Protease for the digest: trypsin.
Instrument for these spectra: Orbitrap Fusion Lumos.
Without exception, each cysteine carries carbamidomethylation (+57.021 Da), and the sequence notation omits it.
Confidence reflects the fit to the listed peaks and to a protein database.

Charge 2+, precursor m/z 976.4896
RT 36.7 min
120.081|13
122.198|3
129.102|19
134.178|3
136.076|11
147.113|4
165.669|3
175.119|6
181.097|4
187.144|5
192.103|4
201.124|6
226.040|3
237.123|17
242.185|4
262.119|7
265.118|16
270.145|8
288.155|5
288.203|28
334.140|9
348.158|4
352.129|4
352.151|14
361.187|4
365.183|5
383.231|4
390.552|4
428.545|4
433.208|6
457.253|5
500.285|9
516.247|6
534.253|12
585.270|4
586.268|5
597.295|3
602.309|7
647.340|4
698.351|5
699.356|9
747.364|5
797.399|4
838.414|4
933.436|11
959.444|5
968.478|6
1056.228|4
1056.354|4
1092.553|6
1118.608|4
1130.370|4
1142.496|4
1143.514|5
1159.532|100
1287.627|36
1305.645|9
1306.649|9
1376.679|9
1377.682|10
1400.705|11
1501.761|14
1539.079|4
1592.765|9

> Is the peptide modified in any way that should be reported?
Modifications to report: none.

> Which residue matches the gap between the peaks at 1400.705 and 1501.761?
Gap 101.056: threonine (T), residue mass 101.048.

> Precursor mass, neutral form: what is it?
The calculation (m/z − 1.00728) × 2 returns 1950.965 Da.

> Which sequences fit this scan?
TYSVTIKPEWNVNNMR
Confidence: 0.99

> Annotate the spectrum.
  175.12 y1
  747.36 y6
  933.44 y7
  1159.53 y9
  1287.63 y10
  1400.71 y11
  1501.76 y12
  265.12 b2
  352.15 b3
  1142.50 y9-NH3
  334.14 b3-H2O
  433.21 b4-H2O
  647.34 b6-H2O
  237.12 a2
  201.12 internal VT
  242.19 internal IK
  270.15 internal SVT-H2O
  288.16 internal SVT
  136.08 Imm-Y

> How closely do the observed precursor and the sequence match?
The error is +1.3 ppm, given a calculated m/z of 976.4884.

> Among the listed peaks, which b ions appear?
b2 and b3.

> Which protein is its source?
Hemin-binding protein (CTM58_06610, A0A2M8TV65), residues 532 to 547 (shared; other genes: 12).